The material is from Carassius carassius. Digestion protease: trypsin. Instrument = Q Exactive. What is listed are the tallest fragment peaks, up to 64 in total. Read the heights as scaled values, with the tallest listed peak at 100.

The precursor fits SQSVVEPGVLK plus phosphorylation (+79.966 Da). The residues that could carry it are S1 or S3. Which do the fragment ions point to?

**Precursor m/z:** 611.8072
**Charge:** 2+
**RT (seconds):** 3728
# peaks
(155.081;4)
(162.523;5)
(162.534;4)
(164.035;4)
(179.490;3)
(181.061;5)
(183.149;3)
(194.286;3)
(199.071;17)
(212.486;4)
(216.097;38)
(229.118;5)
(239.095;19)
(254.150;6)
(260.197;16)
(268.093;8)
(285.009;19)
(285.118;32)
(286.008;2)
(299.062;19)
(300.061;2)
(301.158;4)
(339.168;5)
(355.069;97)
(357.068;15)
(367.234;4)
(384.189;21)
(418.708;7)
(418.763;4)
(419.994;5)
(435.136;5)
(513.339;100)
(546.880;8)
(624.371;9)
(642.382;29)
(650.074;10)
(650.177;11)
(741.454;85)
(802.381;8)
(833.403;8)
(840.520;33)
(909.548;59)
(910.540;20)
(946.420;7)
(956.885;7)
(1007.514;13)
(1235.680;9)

Site = S3; peptide = SQS[+79.9663]VVEPGVLK. With the modification on S3 there is a fit to b2 at 216.097 and y9 at 1007.514; with it on S1 there is not.

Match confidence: 99%
Explained peaks: y2 260.197, y5 513.339, y6 642.382, y7 741.454, y8 840.520, y9 1007.514, b2 216.097, y6-18 624.371, y9-98 909.548, b2-17 199.071, b3-98 285.118, b4-98 384.189, internal-PG 155.081, internal-VE 229.118, internal-PGV 254.150, internal-PGVL 367.234